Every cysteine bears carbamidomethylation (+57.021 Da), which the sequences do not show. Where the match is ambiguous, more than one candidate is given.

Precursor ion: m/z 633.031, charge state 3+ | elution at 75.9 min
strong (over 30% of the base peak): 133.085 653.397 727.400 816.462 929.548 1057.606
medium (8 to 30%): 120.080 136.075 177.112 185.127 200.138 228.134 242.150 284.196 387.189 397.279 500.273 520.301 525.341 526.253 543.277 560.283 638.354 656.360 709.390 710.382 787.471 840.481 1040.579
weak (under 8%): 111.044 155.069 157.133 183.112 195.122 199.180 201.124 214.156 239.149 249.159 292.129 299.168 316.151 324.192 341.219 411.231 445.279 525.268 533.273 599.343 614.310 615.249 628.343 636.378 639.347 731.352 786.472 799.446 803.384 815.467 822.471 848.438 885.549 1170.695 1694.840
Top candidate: QVLSDLAIQIYQQLVR[Label:13C(6)15N(4)] (99%)
Mods: a heavy SILAC label on R16
Formula: C79[13C]6H143N19[15N]4O25
Calculated mass: 1896.0708 Da
Share of listed intensity explained: 75%
Bond coverage: 13 of 15
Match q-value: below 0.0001
Source protein: Unconventional myosin-Va (MYO5A, Q9Y4I1)
Position in protein: 1600-1615
Protein's organism: Homo sapiens
Observed mass: 1896.071 Da
Stretches of unproven order: Q1-V2, S4-D5
Fragment assignments: 136.08 imm. Y, 183.11 internal LS-H2O, 185.13 y1, 200.14 a2, 201.12 internal LS, 214.16 internal IQ-CO, 228.13 b2, 242.15 internal IQ, 284.20 y2, 292.13 internal YQ, 316.15 internal LSD, 324.19 b3-NH3, 341.22 b3, 387.19 internal SDLA, 397.28 y3, 525.27 b5-H2O, 525.34 y4, 526.25 b5-NH3, 533.27 internal QIYQ, 543.28 b5, 636.38 y5-NH3, 638.35 b6-H2O, 653.40 y5, 656.36 b6, 709.39 b7-H2O, 710.38 b7-NH3, 727.40 b7, 816.46 y6, 822.47 b8-H2O, 840.48 b8, 929.55 y7, 1040.58 y8-NH3, 1057.61 y8, 1170.70 y9

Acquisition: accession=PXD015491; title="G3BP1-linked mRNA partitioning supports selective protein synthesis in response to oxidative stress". Organism: Homo sapiens. Sample details: strain: PC-3; material: cells; extract: streptavidin pull-down of APEX-biotinylated proteins; silac mix: light empty-vector APEX control and heavy APEX-G3BP1. The enzyme used for digestion was trypsin. Spectra were acquired by HCD fragmentation; the instrument was Orbitrap Fusion Lumos.